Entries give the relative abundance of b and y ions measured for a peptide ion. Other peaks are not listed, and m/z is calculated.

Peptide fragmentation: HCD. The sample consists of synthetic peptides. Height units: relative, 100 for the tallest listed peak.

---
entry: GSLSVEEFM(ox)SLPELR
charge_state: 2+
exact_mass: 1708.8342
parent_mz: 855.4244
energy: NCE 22
mz: [514.298,1196.550,1266.604,849.399,1008.518,714.414,861.450,175.119,1137.561,627.382,573.288,345.177,726.856,444.245,288.203,996.434,417.246,702.330]
intensity: [100,24,18,18,14,13,11,11,10,10,8,8,7,6,6,5,4,4]
ion: ["y4","b11","y10","b8","y8","y6","y7","y1","y9","y5","b6","b4","y12++","b5","y2","b9","y3","b7"]

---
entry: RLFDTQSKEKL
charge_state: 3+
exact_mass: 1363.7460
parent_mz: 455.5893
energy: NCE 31
mz: [532.288,417.261,604.366,633.336,270.192,132.102,260.197,761.394,617.333,553.285,976.521,848.426,517.334,389.239,1105.564,732.425]
intensity: [100,27,23,22,18,16,13,12,10,9,7,7,6,6,5,3]
ion: ["b4","b3","y5","b5","b2","y1","y2","b6","b10++","b9++","b8","b7","y4","y3","b9","y6"]

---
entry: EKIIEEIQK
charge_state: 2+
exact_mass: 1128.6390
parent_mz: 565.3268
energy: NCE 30
mz: [759.425,872.509,646.341,371.229,258.145,147.113,275.171,517.298,500.806,388.255,742.398,855.482,484.313,983.541,259.153]
intensity: [100,97,59,41,31,22,21,21,18,15,7,6,5,3,2]
ion: ["y6","y7","y5","b3","b2","y1","y2","y4","y8++","y3","b6","b7","b4","b8","y4++"]

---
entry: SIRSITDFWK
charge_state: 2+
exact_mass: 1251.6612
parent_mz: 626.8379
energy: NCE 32
mz: [773.415,920.484,147.113,333.192,1106.563,480.261,357.224,896.451,553.785,201.123,557.341,658.388,696.335,387.211,595.287,444.257,583.322,460.745,1052.552,526.780,809.419,329.698]
intensity: [100,69,39,29,27,23,4,4,4,4,4,4,3,3,3,1,1,1,1,1,1,1]
ion: ["b7","b8","y1","y2","b9","y3","b3","y7","b9++","b2","b5","b6","y5","b7++","y4","b4","y9++","b8++","y8","y8++","y6","b6++"]

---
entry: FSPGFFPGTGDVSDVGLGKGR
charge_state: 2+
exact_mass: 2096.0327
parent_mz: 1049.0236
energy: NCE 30
mz: [1414.729,931.973,707.868,781.402,686.431,1561.797,987.558,683.319,1317.676,536.250,1159.607,888.490,587.362,389.182,975.489,417.257,1260.654,175.119,1102.585,232.140,1765.887,235.108,854.936,530.341,360.235,801.458,332.160,630.831]
intensity: [100,69,36,22,19,13,12,11,11,11,9,7,7,6,6,5,5,4,4,2,2,2,2,2,2,2,2,2]
ion: ["y15","y19++","y15++","y16++","y7","y16","y10","b6","y14","b5","y12","y9","y6","b4","y20++","y4","y13","y1","y11","y2","y18","b2","y17++","y5","y3","y8","b3","y13++"]

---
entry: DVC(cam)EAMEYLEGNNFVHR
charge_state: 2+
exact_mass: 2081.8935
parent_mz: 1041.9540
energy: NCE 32
mz: [843.422,972.465,1085.549,1248.612,175.119,375.133,575.213,1377.655,312.178,504.176,1508.695,215.103,672.358,706.253,411.246]
intensity: [100,91,86,77,56,51,48,44,43,40,27,24,17,16,15]
ion: ["y7","y8","y9","y10","y1","b3","b5","y11","y2","b4","y12","b2","y5","b6","y3"]

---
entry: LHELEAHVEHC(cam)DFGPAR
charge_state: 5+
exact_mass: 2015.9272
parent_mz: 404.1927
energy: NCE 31
mz: [246.156,343.209,490.886,251.150,175.119,172.108,400.230,380.193,735.825,598.296,693.357,622.320,547.299,415.711,529.767,1058.526,662.326,399.200]
intensity: [100,71,56,51,50,33,19,19,11,9,9,8,7,7,6,6,3,2]
ion: ["y2","y3","b12+++","b2","y1","y3++","y4","b3","b12++","b10++","b6","b5","y5","b7++","b9++","b9","y6","b10+++"]

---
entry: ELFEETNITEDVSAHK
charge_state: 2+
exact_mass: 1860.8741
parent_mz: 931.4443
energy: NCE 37
mz: [243.134,284.172,442.241,886.427,355.209,541.309,1113.553,147.113,1214.601,656.336,785.379,999.511,390.202,648.288]
intensity: [100,82,81,72,46,45,30,29,26,25,24,20,15,14]
ion: ["b2","y2","y4","y8","y3","y5","y10","y1","y11","y6","y7","y9","b3","b5"]

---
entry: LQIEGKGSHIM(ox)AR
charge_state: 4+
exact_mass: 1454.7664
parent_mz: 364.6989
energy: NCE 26
mz: [486.756,405.549,551.277,394.198,448.235,242.150,506.276,324.840,175.119,367.854,322.171]
intensity: [100,100,87,59,36,33,33,25,20,16,9]
ion: ["y9++","y11+++","y10++","y7++","y12+++","b2","y4","y9+++","y1","y10+++","y5++"]

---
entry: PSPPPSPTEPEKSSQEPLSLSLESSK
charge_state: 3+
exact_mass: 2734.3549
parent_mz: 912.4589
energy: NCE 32
mz: [1060.589,185.092,282.145,650.336,321.177,850.452,763.420,923.476,379.198,450.219,1189.631,530.798,147.113,563.304,234.145,963.536,1087.037,1087.047,1491.754,1276.142]
intensity: [100,79,39,35,34,33,24,23,21,19,19,17,15,15,14,12,12,12,9,9]
ion: ["y10","b2","b3","y6","y3","y8","y7","y17++","b4","y4","y11","y10++","y1","y5","y2","y9","b21++","y20++","y14","y24++"]

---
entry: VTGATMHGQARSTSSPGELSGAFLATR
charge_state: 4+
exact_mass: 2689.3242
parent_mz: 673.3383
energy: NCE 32
mz: [878.408,822.447,735.415,607.356,460.288,347.204,813.886,201.123,736.849,175.119,678.393,934.950,693.333,276.167,698.329,1042.495,1006.976,329.182,304.182,258.145,599.293,978.466,561.270,468.269,785.376,555.777]
intensity: [100,74,73,54,41,36,32,25,25,21,21,19,11,11,8,8,7,6,6,5,4,4,4,4,4,3]
ion: ["b18++","y8","y7","y5","y4","y3","b17++","b2","b15++","y1","y6","b19++","b14++","y2","b7","b22++","b21++","b4","y5++","b3","b12++","b20++","b6","y9++","b16++","b11++"]